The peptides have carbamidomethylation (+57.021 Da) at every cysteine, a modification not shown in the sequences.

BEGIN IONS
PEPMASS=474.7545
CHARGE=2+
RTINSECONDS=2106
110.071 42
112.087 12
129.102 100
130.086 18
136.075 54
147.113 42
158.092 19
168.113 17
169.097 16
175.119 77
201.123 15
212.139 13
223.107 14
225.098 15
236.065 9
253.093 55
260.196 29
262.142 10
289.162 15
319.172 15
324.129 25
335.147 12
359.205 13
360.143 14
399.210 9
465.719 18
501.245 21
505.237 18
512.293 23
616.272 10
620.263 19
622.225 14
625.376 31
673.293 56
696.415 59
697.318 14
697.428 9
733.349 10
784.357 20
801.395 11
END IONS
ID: DHAILHSR - 99%
PTMs: none
Chemical formula: C40H65N15O12
Theoretical neutral mass: 947.4937 Da
Error: +0.8 ppm
Share of listed intensity explained: 37%
Cleavages seen: 5 of 7
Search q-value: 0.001
Protein's organism: Mus musculus
Observed mass: 947.494 Da
Residues the ladder does not order: D1-H2, H6-S7
Ion assignments:
- imm(H), 110.071
- imm(R-NH3), 112.087
- y1-NH3, 158.092
- y1, 175.119
- a2, 225.098
- b2, 253.093
- b3, 324.129
- y3, 399.210
- y4, 512.293
- y5, 625.376
- y6, 696.415

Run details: Organism: Mus musculus. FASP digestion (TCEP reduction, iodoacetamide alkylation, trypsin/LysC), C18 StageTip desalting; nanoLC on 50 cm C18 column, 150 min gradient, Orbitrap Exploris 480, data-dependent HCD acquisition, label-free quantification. Digestion of the proteins employed trypsin. Fragmentation: HCD; instrument: Orbitrap Exploris 480.